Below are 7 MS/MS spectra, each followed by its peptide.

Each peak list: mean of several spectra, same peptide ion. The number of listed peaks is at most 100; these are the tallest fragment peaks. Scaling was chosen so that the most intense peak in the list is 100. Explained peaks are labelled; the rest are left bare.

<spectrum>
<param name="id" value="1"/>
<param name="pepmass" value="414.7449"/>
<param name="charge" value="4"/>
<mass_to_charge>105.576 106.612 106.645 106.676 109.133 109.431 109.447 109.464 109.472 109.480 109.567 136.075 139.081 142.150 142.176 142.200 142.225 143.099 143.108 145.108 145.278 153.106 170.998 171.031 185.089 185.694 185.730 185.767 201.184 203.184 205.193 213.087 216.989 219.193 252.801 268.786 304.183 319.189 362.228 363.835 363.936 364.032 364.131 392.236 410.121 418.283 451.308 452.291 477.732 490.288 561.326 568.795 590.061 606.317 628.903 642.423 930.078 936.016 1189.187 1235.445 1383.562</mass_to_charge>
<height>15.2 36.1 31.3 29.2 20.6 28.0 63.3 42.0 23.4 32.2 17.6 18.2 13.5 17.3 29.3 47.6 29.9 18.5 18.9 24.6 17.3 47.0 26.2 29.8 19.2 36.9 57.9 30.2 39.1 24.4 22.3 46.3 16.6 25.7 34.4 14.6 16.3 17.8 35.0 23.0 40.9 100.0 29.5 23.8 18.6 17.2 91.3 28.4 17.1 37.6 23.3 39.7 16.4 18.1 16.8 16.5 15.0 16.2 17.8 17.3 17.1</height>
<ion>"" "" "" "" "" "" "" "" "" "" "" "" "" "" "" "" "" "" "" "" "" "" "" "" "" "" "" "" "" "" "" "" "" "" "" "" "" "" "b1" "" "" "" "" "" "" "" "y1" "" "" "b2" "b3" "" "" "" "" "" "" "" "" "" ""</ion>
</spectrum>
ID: [+304.2054]-GQAAPDFTLK[+304.2054] [0.90]
Elemental formula: C61[13C]14H122N18[15N]2O21 | Calculated mass: 1654.9504 Da | Matched intensity: 11% | Backbone bonds with an ion: 4 of 9

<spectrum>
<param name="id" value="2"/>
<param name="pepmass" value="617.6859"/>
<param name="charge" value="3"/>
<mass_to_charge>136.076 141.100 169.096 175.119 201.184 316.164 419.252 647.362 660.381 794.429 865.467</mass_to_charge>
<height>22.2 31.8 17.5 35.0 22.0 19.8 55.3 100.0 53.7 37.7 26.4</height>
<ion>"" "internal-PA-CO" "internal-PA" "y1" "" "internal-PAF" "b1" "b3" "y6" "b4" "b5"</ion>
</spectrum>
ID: [+304.2054]-NLDFAVINPAFLGR [0.90]
Elemental formula: C79[13C]7H135N22[15N]O22 | Calculated mass: 1850.0357 Da | Matched intensity: 90% | Backbone bonds with an ion: 6 of 13

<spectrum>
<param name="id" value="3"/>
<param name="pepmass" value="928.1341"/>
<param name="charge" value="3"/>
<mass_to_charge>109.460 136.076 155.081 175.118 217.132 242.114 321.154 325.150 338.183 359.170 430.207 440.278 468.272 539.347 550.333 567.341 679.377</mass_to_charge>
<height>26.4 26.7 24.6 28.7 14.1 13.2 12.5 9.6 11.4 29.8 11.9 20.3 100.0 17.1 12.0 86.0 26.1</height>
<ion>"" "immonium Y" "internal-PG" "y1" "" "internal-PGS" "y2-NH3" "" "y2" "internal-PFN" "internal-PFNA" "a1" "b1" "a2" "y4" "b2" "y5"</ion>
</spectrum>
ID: [+304.2054]-YVPFNAAPGSTESYSLDEIVYR [0.90]
Elemental formula: C120[13C]7H188N29[15N]O40 | Calculated mass: 2781.3804 Da | Matched intensity: 89% | Backbone bonds with an ion: 6 of 21

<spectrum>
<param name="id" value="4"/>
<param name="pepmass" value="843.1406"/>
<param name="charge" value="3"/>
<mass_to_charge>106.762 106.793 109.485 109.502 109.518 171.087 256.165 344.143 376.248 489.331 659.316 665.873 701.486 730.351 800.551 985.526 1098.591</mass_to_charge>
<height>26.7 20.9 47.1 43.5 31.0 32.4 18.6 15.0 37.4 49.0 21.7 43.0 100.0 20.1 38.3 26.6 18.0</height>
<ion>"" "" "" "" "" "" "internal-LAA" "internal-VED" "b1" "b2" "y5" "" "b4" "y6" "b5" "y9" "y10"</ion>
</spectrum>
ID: [+304.2054]-ALVIVEDTNAVLAALASSFYR [0.90]
Elemental formula: C108[13C]7H187N28[15N]O34 | Calculated mass: 2526.4000 Da | Matched intensity: 58% | Backbone bonds with an ion: 8 of 20

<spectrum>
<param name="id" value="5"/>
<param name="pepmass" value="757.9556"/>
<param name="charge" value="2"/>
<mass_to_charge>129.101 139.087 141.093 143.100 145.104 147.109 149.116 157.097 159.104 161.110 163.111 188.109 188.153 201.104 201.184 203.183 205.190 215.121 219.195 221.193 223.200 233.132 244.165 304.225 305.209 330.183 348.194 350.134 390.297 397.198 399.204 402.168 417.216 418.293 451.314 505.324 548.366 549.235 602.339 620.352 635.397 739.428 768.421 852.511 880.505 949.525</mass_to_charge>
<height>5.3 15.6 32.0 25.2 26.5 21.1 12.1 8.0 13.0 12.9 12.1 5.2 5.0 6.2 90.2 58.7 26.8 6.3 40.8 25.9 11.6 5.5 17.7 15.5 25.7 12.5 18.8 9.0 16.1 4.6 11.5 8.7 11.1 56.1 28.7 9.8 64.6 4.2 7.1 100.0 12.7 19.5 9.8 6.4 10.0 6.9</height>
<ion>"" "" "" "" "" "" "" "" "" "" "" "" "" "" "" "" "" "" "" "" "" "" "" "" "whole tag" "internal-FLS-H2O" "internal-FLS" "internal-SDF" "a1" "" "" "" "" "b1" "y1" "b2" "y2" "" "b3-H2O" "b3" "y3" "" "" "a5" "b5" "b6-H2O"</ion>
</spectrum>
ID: [+304.2054]-ISDFLSPK[+304.2054] [0.99]
Elemental formula: C56[13C]14H115N15[15N]2O19 | Calculated mass: 1513.8966 Da | Matched intensity: 40% | Backbone bonds with an ion: 6 of 7

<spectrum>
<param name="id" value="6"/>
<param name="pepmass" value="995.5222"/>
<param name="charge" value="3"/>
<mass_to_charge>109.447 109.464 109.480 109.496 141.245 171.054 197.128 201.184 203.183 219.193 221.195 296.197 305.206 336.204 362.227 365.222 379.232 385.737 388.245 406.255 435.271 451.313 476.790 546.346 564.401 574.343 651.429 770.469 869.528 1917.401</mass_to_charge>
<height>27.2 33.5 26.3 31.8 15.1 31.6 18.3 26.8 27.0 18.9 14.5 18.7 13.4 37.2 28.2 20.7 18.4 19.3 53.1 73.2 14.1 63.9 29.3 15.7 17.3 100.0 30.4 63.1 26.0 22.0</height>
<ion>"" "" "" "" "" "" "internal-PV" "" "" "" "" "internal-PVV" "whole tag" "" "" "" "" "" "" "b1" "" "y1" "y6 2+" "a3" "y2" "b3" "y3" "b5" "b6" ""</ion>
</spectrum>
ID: [+304.2054]-TPAPVVTEASSEESGNTATAESIK[+304.2054] [0.90]
Elemental formula: C112[13C]14H210N32[15N]2O48 | Calculated mass: 2983.5447 Da | Matched intensity: 50% | Backbone bonds with an ion: 8 of 23

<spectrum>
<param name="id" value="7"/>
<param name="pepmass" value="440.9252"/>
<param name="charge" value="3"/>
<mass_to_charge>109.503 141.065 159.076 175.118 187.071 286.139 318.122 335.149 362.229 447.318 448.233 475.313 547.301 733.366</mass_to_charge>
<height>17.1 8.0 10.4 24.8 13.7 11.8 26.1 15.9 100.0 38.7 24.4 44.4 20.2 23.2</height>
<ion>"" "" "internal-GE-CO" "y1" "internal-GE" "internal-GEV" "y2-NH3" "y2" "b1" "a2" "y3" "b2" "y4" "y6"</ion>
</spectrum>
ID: [+304.2054]-GLIGEVIC[+57.0215]R [0.99]
Elemental formula: C50[13C]7H101N16[15N]O16S | Calculated mass: 1319.7538 Da | Matched intensity: 93% | Backbone bonds with an ion: 7 of 8

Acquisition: Source species: Arabidopsis thaliana. Fragmentation was done with HCD.